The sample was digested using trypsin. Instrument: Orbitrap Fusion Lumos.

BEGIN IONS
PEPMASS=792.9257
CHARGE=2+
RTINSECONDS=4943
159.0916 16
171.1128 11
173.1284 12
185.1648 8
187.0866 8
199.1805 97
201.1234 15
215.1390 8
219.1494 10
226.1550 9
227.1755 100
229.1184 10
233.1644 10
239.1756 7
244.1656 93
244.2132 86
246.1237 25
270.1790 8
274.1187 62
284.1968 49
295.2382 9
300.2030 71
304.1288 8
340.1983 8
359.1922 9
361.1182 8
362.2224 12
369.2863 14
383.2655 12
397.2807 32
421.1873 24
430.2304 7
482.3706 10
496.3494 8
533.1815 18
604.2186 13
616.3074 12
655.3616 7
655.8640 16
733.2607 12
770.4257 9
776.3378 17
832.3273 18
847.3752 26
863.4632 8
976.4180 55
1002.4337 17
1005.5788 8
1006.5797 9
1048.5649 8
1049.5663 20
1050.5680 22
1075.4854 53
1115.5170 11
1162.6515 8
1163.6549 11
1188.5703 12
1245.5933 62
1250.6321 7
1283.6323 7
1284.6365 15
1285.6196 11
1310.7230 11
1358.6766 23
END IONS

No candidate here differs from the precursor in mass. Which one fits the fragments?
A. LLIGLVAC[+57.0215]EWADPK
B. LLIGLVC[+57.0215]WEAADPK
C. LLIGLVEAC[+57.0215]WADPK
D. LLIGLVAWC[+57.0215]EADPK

Option C.

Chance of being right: 0.99
Peak annotations: 244.17 y2; 359.19 y3; 430.23 y4; 616.31 y5; 776.34 y6; 847.38 y7; 976.42 y8; 1075.49 y9; 1188.57 y10; 1245.59 y11; 1358.68 y12; 227.18 b2; 397.28 b4; 226.16 y2-H2O; 199.18 a2; 369.29 a4; 171.11 int(IG); 201.12 int(VE-CO); 229.12 int(VE); 270.18 int(GLV); 284.20 int(LIG); 361.12 int(EAC[+57.0215]); 383.27 int(IGLV); 533.18 int(C[+57.0215]WAD); 159.09 imm W